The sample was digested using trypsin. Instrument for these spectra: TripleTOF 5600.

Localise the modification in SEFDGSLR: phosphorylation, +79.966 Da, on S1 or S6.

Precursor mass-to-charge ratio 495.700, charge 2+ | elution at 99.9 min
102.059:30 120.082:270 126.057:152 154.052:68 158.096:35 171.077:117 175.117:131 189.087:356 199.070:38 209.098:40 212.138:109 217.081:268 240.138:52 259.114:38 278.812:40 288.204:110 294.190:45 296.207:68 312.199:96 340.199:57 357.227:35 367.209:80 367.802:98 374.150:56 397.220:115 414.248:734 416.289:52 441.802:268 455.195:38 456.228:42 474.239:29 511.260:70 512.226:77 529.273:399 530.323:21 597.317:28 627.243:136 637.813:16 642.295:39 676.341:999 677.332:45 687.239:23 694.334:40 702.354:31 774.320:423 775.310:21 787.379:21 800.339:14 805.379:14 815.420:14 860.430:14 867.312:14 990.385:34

The modification is on S6: SEFDGS[Phospho]LR. A fit to b2+ at 217.081, y5+ at 627.243 and y6+ at 774.320 is obtained with S6 and not with S1.

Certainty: very high, 99%
Peak labels: 676.341 = y6-H3PO4+, 414.248 = y4-H3PO4+, 774.320 = y6+, 529.273 = y5-H3PO4+, 189.087 = a2+, 120.082 = imm. F, 217.081 = b2+, 627.243 = y5+, 175.117 = y1+, 288.204 = y2+, 512.226 = y4+, 199.070 = b2-H2O+, 455.195 = y3+, 357.227 = y3-H3PO4+, 990.385 = precursor+, 805.379 = y7-H3PO4+